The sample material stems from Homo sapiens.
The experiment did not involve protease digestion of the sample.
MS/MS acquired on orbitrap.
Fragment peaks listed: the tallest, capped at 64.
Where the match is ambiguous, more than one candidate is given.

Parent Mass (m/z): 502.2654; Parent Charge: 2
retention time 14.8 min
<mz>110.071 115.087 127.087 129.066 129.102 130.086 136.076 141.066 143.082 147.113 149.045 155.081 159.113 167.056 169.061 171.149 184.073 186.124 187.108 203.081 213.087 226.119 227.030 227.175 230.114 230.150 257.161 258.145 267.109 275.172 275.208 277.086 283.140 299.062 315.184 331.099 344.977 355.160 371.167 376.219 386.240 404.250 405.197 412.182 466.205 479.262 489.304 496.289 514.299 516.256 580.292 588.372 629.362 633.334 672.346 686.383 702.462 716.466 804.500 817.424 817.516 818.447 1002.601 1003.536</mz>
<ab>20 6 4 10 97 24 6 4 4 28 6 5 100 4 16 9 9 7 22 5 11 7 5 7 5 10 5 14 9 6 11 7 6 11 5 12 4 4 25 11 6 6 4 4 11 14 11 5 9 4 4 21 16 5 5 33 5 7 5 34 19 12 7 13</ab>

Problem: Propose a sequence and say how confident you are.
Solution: SVMGPQEKK [99%]

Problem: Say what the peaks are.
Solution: 129.102: y1-H2O, 130.086: y1-NH3, 147.113: y1, 159.113: a2, 187.108: b2, 258.145: y4-NH3++, 275.208: y2, 283.140: internal GPQ, 315.184: y5++, 355.160: internal PQE, 386.240: y3-H2O, 404.250: y3, 412.182: internal GPQE, 514.299: y4-H2O, 629.362: y5, 686.383: y6, 817.424: y7
Likely also present: GQTKVLTQK, charge 2, m/z 501.80; its peaks: 275.172: y2, 376.219: y3, 489.304: y4, 588.372: y5, 716.466: y6, 817.516: y7